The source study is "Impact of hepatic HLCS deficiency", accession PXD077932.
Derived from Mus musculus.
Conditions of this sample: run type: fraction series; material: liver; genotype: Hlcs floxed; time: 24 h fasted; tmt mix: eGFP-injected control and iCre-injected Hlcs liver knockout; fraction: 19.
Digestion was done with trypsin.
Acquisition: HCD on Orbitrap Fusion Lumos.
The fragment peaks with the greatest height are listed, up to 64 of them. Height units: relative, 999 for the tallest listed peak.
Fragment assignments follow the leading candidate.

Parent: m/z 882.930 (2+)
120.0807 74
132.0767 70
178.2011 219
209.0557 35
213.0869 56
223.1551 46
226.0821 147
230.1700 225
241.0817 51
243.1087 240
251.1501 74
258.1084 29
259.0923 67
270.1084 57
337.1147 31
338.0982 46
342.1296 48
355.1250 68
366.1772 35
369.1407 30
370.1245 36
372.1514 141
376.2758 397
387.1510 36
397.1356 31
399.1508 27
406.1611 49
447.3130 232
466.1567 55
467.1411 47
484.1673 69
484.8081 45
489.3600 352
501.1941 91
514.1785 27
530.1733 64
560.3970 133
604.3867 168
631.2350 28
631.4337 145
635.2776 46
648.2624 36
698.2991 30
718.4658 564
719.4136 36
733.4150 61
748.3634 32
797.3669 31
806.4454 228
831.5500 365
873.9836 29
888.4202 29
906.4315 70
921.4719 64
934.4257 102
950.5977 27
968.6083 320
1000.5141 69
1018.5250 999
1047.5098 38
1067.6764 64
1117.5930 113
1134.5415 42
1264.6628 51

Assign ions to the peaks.
376.2758 y1+ +K(+229.16) | 489.3600 y2+ +I | 604.3867 y3+ +D | 719.4136 y4+ +D | 806.4454 y5+ +S | 921.4719 y6+ +D | 1018.5250 y7+ +P | 1117.5930 y8+ +V | 1264.6628 y9+ +F | 243.1087 b2+ +NQ | 372.1514 b3+ +E | 501.1941 b4+ +E | 648.2624 b5+ +F | 1000.5141 y7-H2O+ | 226.0821 b2-NH3+ | 355.1250 b3-NH3+ | 484.1673 b4-NH3+ | 631.2350 b5-NH3+ | 213.0869 internal PD | 241.0817 internal EE-H2O | 258.1084 internal QE | 259.0923 internal EE | 369.1407 internal QEE-H2O | 387.1510 internal QEE | 406.1611 internal EEF | 530.1733 internal PDSDD | 120.0807 F immonium | 230.1700 cleaved tag

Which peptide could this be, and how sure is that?
NQEEFVPDSDDIK(+229.16)
Probability correct: 99%

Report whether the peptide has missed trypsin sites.
Missed cleavages: none.

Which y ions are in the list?
y1, y2, y3, y4, y5, y6, y7, y8 and y9.

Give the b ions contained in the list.
b2, b3, b4 and b5.

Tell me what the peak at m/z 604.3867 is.
The peak at m/z 604.3867 is the ion y3+, which here means the last 3 residues (DIK), charge 1+.